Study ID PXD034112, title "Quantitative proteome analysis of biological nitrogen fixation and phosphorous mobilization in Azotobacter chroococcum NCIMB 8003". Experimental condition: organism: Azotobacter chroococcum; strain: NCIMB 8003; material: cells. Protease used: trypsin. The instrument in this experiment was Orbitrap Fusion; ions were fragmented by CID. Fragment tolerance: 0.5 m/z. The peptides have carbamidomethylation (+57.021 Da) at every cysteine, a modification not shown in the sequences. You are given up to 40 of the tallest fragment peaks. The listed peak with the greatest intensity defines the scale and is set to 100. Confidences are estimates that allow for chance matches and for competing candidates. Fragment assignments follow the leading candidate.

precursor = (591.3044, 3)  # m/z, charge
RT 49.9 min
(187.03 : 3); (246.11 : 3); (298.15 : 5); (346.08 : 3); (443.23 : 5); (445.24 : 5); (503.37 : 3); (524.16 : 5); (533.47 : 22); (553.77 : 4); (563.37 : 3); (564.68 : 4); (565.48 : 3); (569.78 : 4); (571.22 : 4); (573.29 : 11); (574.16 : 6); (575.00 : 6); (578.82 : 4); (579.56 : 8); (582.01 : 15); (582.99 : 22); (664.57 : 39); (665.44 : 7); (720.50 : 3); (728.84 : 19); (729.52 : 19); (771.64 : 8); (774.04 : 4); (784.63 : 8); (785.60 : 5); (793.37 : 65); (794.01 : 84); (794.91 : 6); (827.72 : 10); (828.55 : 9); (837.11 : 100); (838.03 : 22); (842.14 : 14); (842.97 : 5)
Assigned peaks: 246.11 -> y2, 533.47 -> y9^2, 582.99 -> y10^2, 664.57 -> y11^2, 728.84 -> y12^2, 793.37 -> y13^2, 837.11 -> y14^2, 187.03 -> b2, 445.24 -> b4, 298.15 -> b3-18
Candidate: VSEEYVEQFTKGEVK
Estimated probability: 99%
Could also be: nothing close
Molecular formula: C79H122N18O28
Matched intensity: 49%